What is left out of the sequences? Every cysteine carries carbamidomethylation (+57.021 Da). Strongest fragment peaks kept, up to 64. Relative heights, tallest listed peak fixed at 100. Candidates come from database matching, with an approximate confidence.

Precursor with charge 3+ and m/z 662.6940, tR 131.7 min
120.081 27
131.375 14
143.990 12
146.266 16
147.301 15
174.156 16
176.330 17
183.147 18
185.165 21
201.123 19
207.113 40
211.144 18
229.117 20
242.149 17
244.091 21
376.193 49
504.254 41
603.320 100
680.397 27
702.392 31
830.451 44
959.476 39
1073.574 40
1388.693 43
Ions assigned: 376.193: y3 +SNR; 504.254: y4 +Q; 603.320: y5 +V; 702.392: y6 +V; 830.451: y7 +Q; 959.476: y8 +E; 207.113: a2; 201.123: int(DI-CO); 211.144: int(LP); 229.117: int(DI); 244.091: int(QD); 680.397: int(PLLEQV); 120.081: imm F
Call: SFQDILPLLEQVVQSNR
Assignment confidence: highly likely
Alternative assignments: none found
Modifications: none
Precursor mass error: +1.0 ppm
Precursor neutral mass: 1985.060 Da
Termini: one end was not made by the enzyme

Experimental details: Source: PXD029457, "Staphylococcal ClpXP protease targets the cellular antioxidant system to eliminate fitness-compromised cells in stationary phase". Sample source (organism): Staphylococcus aureus. The sample was digested using trypsin. The instrument used was Orbitrap Fusion Lumos.